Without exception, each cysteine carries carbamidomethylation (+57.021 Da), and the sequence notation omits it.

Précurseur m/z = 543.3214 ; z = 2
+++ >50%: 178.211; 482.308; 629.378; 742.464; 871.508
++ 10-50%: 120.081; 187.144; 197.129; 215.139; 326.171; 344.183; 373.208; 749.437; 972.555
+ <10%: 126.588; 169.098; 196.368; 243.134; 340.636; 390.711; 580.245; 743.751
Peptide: ITEIFPLPR
Chance of being right: 99%
Calculated monoisotopic mass: 1084.6281 Da | Explained intensity: 79% | Backbone bonds with an ion: 5 of 8 | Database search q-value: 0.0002 | Source protein: ATP-dependent RNA helicase DHX30-like (LOC113499703, A0A7E5W767) | Precursor neutral mass: 1084.628 Da | Stretches of unproven order: P6-R9
Assigned peaks:
y4: 482.308
y5 +F: 629.378
y6 +I: 742.464
y7 +E: 871.508
y8 +T: 972.555
b2 +IT: 215.139
b3 +E: 344.183
b2-H2O: 197.129
b3-H2O: 326.171
a2: 187.144
internal EI: 243.134
Imm-F: 120.081

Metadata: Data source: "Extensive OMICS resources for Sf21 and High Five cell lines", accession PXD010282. Species in the dataset: Spodoptera frugiperda and Trichoplusia ni. Sample details: strain: High Five; material: cells; extract: tryptic peptides, high pH reversed-phase prefractionated; method: MaxQuant Andromeda peak list, HCD FTMS. Protease for the digest: trypsin. The software merged each recognised isotope cluster into one peak at charge 1.